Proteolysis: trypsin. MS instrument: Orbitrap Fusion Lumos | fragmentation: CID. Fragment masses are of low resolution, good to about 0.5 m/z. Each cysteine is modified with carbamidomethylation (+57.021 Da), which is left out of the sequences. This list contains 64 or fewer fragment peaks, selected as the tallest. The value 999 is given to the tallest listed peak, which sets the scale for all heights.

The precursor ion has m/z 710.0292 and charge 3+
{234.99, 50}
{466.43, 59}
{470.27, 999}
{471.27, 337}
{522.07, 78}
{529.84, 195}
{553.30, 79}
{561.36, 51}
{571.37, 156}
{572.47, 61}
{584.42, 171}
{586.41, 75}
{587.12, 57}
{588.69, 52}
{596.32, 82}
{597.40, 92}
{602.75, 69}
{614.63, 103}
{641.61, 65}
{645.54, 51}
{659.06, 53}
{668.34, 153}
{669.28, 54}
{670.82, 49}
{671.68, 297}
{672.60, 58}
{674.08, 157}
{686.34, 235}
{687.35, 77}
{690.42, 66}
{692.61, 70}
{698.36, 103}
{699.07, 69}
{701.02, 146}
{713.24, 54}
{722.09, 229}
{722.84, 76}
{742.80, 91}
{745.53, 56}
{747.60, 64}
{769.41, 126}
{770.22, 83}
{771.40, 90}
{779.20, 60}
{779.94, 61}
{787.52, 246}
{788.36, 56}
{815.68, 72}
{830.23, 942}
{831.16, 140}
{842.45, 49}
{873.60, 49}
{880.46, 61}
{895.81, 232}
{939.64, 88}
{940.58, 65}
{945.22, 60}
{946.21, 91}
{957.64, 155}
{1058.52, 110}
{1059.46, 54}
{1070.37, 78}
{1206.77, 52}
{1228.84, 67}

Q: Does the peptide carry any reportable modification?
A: No modifications to list.

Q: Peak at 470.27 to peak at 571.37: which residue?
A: Subtraction gives 101.10, which matches the residue mass of threonine (T) (101.05).

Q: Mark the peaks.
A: 470.27 y4 | 471.27 y4 isotope | 529.84 b9++ | 553.30 y5-H2O | 571.37 y5 | 572.47 y5 isotope | 586.41 b10++ | 614.63 b11++ | 668.34 y6-H2O | 669.28 y6-H2O isotope | 671.68 b12++ | 686.34 y6 | 687.35 y6 isotope | 722.09 b13++ | 769.41 y7-H2O | 787.52 y7 | 788.36 y7 isotope | 830.23 b15++ | 957.64 y9 | 1058.52 b9 | 1059.46 b9 isotope | 1228.84 b11

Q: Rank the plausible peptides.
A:
1. HPVGLDFEYLGLTDTPPTR 0.99

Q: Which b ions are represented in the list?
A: b9, b10, b11, b12, b13 and b15.

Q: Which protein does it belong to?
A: Octanoyltransferase (lipB, A0A9X5LSR0), residues 13 to 31; the same sequence is also encoded elsewhere (other genes: 1).

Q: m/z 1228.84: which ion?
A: m/z 1228.84 represents b11, namely the first 11 residues (HPVGLDFEYLG), charge 1+.

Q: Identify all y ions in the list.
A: y4, y5, y6, y7 and y9.